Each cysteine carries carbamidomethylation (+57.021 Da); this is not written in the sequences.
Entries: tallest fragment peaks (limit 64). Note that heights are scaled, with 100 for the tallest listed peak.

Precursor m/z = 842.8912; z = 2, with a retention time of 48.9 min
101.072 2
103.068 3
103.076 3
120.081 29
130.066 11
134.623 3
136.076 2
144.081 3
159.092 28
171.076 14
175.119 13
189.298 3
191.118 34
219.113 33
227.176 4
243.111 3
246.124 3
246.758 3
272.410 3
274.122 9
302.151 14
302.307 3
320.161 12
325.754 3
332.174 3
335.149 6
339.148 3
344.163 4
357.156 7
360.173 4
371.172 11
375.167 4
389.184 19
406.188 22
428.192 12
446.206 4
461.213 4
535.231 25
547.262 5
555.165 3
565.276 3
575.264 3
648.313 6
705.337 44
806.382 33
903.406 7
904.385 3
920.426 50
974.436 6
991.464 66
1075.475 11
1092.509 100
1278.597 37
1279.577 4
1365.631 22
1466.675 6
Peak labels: 1092.509 = y10; 991.464 = y9; 920.426 = y8; 705.337 = y6; 1278.597 = y11; 191.118 = a2; 806.382 = y7; 219.113 = b2; 120.081 = imm. F; 159.092 = imm. W; 535.231 = y4; 406.188 = y3; 1365.631 = y12; 389.184 = b4-18; 302.151 = b3-18; 175.119 = y1; 320.161 = b3; 1075.475 = y10-17; 903.406 = y8-17; 357.156 = internal TSW-18; 1466.675 = y13; 335.149 = y2; 974.436 = y9-17; 648.313 = y5; 375.167 = internal TSW; 446.206 = internal SWTA; 575.264 = b5-18
Putative IDs:
1. AFTSWTANTGIEACR (very strong, 99%)
Chemical formula: C72H109N21O24S
Calculated monoisotopic mass: 1683.7675 Da
Precursor error: +0.2 ppm
Cleavages seen: 13 of 14
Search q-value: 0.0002
From protein: Peroxisomal acyl-coenzyme A oxidase 1 (ACOX1, Q15067)
Protein positions: 379-393
Organism: Homo sapiens

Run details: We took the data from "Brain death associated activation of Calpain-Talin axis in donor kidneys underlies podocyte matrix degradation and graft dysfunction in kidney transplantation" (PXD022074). The biological source of the sample is Homo sapiens. Proteins were subjected to digestion with trypsin. Which instrument? Q Exactive HF.